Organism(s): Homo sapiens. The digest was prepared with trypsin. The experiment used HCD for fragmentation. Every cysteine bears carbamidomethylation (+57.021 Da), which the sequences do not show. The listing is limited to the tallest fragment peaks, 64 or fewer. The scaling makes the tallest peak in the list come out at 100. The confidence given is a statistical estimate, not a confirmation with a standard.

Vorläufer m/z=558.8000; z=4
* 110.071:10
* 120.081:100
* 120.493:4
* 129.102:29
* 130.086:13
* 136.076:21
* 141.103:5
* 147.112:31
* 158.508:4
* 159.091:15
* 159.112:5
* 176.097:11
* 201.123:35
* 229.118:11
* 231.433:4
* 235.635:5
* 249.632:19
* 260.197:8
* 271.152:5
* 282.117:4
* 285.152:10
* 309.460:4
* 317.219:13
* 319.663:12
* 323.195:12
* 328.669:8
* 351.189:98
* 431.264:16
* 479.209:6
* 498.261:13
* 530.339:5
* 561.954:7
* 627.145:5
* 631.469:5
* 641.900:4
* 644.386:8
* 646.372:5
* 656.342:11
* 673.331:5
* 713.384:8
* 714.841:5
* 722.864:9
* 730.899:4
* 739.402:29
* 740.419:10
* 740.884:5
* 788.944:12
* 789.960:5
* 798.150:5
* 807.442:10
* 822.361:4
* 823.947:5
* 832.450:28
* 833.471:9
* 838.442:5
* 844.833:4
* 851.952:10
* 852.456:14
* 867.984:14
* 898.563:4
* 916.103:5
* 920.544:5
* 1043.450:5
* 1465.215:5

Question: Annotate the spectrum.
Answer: imm H (110.07), imm F (120.08), y(1)-H2O (129.10), y(1)-NH3 (130.09), imm Y (136.08), y(1) (147.11), imm W (159.09), y(3)^2+ (159.11), b(3)^2+ (176.10), internal SL (201.12), b(4)^2+ (249.63), y(2) (260.20), b(5)^2+ (285.15), y(3) (317.22), b(6)-H2O^2+ (319.66), a(3) (323.20), b(6)^2+ (328.67), b(3) (351.19), y(4) (431.26), b(4) (498.26), y(5) (530.34), y(11)^2+ (646.37), b(12)^2+ (713.38), y(12)-NH3^2+ (730.90), y(12)^2+ (739.40), y(13)^2+ (788.94), y(7) (807.44), y(14)-NH3^2+ (823.95), y(14)^2+ (832.45), y(15)^2+ (867.98)

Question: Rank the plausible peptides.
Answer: RGHFASVWQRSLYNVNGLK
P(correct): 0.99